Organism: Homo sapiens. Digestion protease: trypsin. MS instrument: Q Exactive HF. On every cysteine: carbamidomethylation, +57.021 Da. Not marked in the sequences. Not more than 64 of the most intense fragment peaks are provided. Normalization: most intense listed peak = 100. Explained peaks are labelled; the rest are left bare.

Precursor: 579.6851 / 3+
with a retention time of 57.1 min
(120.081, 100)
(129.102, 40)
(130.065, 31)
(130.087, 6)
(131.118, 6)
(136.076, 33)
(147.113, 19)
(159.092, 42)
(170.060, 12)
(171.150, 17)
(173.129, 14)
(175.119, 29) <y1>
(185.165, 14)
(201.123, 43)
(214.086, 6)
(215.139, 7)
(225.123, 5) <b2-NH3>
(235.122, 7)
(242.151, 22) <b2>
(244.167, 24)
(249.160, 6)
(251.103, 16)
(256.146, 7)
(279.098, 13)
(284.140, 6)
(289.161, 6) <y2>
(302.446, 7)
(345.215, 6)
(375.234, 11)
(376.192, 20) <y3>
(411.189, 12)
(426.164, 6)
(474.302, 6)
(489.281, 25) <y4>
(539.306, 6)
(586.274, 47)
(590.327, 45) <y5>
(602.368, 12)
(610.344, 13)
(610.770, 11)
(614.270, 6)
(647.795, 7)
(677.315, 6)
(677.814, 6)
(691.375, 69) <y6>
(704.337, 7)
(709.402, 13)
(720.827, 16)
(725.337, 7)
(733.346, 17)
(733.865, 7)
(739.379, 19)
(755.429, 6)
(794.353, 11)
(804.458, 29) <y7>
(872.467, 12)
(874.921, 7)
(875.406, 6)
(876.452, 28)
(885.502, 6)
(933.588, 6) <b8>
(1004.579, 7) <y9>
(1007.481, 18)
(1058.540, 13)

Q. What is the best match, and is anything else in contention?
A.
  LQLKHLSLLTTLSNR [99%]

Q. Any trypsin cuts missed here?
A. The enzyme failed to cut after K4, giving a count of 1.

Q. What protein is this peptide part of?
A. Vitamin D-binding protein (GC, P02774), residues 204 to 218.

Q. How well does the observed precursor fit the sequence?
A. The calculated m/z comes out at 579.6842, for an error of +1.5 ppm.

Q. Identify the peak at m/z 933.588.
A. The signal at m/z 933.588 corresponds to b8, namely the first 8 residues (LQLKHLSL), charge 1+.